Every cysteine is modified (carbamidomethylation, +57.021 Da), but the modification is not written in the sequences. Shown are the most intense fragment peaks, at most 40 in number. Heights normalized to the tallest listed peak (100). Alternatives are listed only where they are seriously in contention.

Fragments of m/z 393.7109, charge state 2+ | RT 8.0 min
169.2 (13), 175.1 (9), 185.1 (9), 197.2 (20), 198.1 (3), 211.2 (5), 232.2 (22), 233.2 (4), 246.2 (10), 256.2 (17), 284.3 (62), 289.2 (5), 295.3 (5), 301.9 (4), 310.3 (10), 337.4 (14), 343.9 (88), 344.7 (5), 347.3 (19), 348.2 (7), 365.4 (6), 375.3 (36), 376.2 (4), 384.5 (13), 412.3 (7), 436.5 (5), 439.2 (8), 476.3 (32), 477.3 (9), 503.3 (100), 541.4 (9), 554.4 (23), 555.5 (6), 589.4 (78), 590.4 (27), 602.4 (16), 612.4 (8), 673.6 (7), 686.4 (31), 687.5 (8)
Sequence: (ac)-AAVQEAR
Conf.: 99%
PTMs: acetylation on the N-terminus | Chemical formula: C32H55N11O12 | Theoretical neutral mass: 785.4032 Da | Error: +5.2 ppm | Protein match: Small ribosomal subunit protein uS9 (RpS16, Q5UAM6) | Measured neutral mass: 785.407 Da | Order taken from the database: none
Explained peaks: 175.1 y_1, 185.1 b_2, 246.2 y_2, 256.2 a_3, 284.3 b_3, 301.9 y_5++, 337.4 y_6++, 375.3 y_3, 376.2 y_3 M+1, 412.3 b_4, 503.3 y_4, 541.4 b_5, 602.4 y_5, 612.4 b_6

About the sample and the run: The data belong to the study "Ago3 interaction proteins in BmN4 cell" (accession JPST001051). Material from Bombyx mori was analysed. Sample details: strain: BmN4; material: cell lysate; extract: anti-Ago3 immunoprecipitate. Peptides were produced with trypsin as the protease. For these measurements the instrument was LTQ Orbitrap Velos and fragmentation was done by CID. Fragment tolerance: 0.5 m/z.